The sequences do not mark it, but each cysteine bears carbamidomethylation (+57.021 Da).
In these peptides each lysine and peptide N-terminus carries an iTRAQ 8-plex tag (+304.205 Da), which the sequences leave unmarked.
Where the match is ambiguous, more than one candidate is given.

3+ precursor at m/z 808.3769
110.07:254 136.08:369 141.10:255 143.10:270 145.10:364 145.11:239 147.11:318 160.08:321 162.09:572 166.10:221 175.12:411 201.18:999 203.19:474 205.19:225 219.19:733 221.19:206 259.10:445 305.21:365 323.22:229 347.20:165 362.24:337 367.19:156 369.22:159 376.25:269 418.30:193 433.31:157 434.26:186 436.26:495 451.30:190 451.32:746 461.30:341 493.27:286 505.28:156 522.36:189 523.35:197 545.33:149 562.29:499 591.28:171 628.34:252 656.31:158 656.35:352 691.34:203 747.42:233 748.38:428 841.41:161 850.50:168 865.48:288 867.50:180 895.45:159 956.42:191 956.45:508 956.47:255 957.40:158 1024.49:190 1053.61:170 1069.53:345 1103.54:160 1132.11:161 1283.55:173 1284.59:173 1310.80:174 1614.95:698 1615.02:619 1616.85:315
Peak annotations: y1 +R (175.12), y3 +AT (347.20), y5 +SA (505.28), y6 +G (562.29), y7 +E (691.34), y10 +EFG (1024.49), y13 +GSD (1283.55), b1 +M (436.26), b2 +G (493.27), b3 +Y (656.35), b5 +AN (841.41), b6 +D (956.45), b7 +L (1069.53), y19-17^2+ (957.40), a3 (628.34), immonium Y (136.08)
Possible identities:
1) MGYANDLAGSDEFGEGSAATR (0.99)
Formula: C94[13C]7H155N28[15N]O38S; Calculated mass: 2422.1014 Da; Precursor neutral mass: 2422.109 Da

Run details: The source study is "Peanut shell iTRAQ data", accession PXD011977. Species sampled: Arachis hypogaea. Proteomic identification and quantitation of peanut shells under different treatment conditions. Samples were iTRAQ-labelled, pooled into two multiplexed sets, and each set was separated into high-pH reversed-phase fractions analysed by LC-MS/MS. Sample details: run type: fraction series; material: shell; extract: high-pH reversed-phase peptide fraction; itraq channels: mixed treatment conditions. The protein sample was treated with trypsin for digestion. Which instrument? TripleTOF 5600.